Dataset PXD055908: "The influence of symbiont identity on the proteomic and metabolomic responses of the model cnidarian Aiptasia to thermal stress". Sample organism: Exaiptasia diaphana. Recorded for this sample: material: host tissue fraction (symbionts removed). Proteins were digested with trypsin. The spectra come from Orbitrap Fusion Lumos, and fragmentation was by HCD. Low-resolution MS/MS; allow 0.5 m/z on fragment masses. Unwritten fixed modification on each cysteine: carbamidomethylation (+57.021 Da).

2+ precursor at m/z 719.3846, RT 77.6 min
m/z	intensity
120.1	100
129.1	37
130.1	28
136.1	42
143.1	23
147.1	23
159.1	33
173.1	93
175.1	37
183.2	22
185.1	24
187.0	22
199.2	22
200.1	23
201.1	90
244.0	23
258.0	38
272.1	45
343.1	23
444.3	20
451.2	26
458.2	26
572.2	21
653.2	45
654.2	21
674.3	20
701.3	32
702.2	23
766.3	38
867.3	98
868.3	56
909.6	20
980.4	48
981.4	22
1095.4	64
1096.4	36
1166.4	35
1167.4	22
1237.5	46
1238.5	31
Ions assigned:
  175.1 y_1
  451.2 y_3
  653.2 y_5
  766.3 y_6
  867.3 y_7
  980.4 y_8
  1095.4 y_9
  1166.4 y_10
  1237.5 y_11
  201.1 b_2
  272.1 b_3
  343.1 b_4
  458.2 b_5
  183.2 b_2-H2O
  173.1 a_2
  244.0 a_3
  136.1 Imm-Y
  868.3 y_7 isotope
  981.4 y_8 isotope
  1096.4 y_9 isotope
  1167.4 y_10 isotope
  1238.5 y_11 isotope
Putative peptide: SIAADITISDYLR
Confidence: 99%
Calculated mass: 1436.7511 Da; Mass error: +2.5 ppm; Bond coverage: 9 of 12; Species: Exaiptasia diaphana; Order not shown by the fragments: S1-I2, S9-D10, Y11-L12